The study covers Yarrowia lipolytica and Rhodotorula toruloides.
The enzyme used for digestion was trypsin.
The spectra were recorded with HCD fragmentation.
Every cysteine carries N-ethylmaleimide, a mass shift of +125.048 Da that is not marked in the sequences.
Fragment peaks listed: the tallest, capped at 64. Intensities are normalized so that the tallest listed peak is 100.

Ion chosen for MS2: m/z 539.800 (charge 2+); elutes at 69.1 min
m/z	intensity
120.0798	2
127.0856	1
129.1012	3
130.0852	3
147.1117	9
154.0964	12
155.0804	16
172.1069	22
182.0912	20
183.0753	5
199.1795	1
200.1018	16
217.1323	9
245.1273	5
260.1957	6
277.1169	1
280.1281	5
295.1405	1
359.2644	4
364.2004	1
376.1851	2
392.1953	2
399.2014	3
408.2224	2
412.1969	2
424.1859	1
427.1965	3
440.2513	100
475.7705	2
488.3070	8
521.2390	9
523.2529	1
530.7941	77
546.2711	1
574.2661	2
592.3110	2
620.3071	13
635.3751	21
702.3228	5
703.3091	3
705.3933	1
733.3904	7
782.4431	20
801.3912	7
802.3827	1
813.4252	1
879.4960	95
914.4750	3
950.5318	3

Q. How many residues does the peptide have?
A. 9 residues in total.

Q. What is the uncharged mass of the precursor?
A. Result 1077.585 Da; calc: (m/z − 1.00728) × 2.

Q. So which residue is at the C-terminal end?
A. K = lysine.

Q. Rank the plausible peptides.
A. QAPFFEVIK
Confidence: confident

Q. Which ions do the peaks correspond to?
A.
y1	147.1117
y2	260.1957
y3	359.2644
y4	488.3070
y5	635.3751
y6	782.4431
y7	879.4960
y7^2+	440.2513
y8	950.5318
y8^2+	475.7705
b2	200.1018
y1-H2O	129.1012
y1-NH3	130.0852
b2-H2O	182.0912
b2-NH3	183.0753
b3-NH3	280.1281
b4-NH3	427.1965
b5-NH3	574.2661
b6-H2O	702.3228
b6-NH3	703.3091
b7-H2O	801.3912
b7-NH3	802.3827
b8-H2O	914.4750
a2	172.1069
prec-H2O^2+	530.7941
internal PF-CO	217.1323
internal PF	245.1273
internal FE	277.1169
internal FEV	376.1851
internal PFF	392.1953
internal FFE	424.1859
internal PFFE	521.2390
internal FFEV	523.2529
internal PFFEV	620.3071
internal PFFEVI	733.3904
imm F	120.0798